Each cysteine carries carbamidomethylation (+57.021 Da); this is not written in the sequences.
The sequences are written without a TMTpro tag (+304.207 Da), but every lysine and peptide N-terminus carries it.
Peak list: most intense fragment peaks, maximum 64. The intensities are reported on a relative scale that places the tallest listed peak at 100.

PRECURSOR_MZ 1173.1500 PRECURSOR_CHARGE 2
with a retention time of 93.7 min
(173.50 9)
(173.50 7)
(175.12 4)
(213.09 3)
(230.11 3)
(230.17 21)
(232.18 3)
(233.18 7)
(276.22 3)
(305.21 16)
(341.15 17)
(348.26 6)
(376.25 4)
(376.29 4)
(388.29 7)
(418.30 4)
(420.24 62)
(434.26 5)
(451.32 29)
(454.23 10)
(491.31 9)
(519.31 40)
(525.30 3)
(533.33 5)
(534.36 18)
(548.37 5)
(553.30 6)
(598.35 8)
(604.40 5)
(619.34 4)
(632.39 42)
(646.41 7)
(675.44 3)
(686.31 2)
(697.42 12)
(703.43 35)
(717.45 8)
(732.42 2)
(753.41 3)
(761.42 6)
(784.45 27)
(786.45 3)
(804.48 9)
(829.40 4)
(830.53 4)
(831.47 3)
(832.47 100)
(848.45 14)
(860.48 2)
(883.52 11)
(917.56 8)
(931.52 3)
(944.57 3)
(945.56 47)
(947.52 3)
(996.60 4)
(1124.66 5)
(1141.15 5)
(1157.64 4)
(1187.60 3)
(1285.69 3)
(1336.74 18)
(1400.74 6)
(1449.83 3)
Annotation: y1 +K = 451.32, y2 +M[Oxidation] = 598.35, y3 +Y = 761.42, y4 +S = 848.45, y5 +V = 947.52, y9 = 1400.74, b1 +D = 420.24, b2 +V = 519.31, b3 +L = 632.39, b4 +A = 703.43, b5 +E = 832.47, b6 +I = 945.56, b8 +PD = 1157.64, b9 +Q = 1285.69, y2-CH4SO = 534.36, y3-CH4SO = 697.42, y4-CH4SO = 784.45, y5-CH4SO = 883.52, y6-CH4SO = 996.60, y7-CH4SO = 1124.66, y9-CH4SO = 1336.74, y10-CH4SO = 1449.83, a2 = 491.31, a3 = 604.40, a4 = 675.44, a5 = 804.48, a6 = 917.56, precursor-CH4SO++ = 1141.15, internal PD = 213.09, internal PDQ = 341.15, internal IPDQ = 454.23, internal PDQLV = 553.30, tag ion = 305.21
Top candidate: DVLAEIPDQLVSYM[Oxidation]K, probability 0.99
Modified residues: oxidation on M14 | Theoretical neutral mass: 2344.2845 Da | Matched intensity: 79% | Bonds covered: 13 of 14 | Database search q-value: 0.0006 | Source protein: Copine-5 (Cpne5, A0A8I6A0U5) | Location: 562-576 | Stretches of unproven order: P7-D8

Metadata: Source organism: Rattus norvegicus. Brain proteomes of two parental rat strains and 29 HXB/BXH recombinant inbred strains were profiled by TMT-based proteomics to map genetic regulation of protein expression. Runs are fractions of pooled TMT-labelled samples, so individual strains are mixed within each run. Recorded for this sample: material: whole brain. Enzyme: trypsin. Acquisition: HCD on Orbitrap Fusion.